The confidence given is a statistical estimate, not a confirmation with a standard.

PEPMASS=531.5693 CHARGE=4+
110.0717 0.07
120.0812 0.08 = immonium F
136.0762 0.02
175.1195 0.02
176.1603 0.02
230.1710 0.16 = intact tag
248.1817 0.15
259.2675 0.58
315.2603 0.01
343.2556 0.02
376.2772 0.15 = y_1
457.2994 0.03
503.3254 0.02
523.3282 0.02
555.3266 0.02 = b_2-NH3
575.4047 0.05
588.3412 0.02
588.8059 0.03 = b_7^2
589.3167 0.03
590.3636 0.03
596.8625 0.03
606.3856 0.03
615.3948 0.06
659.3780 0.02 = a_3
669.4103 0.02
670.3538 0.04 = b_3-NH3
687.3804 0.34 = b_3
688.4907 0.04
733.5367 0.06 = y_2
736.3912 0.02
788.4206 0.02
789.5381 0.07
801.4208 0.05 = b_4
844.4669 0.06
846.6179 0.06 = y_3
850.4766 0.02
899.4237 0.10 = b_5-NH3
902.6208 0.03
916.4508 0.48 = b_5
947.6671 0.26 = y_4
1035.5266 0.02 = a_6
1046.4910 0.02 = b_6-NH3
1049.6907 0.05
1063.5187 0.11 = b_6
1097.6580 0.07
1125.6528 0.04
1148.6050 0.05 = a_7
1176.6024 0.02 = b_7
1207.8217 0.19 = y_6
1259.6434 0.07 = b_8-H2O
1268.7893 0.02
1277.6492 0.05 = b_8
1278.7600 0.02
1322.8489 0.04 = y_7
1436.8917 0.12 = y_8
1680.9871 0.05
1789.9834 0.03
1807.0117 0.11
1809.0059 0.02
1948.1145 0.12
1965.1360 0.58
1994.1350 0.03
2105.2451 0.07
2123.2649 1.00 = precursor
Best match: (+229.16)-RWDNDFLTIK(+229.16)K(+229.16) 99%
Share of listed intensity explained: 57%; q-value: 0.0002; Precursor neutral mass: 2122.248 Da; Order taken from the database: R1-D3

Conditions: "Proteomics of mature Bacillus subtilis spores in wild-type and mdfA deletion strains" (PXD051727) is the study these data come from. The sample was taken from Bacillus subtilis PY79. The proteins were cleaved with trypsin. Instrument for these spectra: Orbitrap Fusion.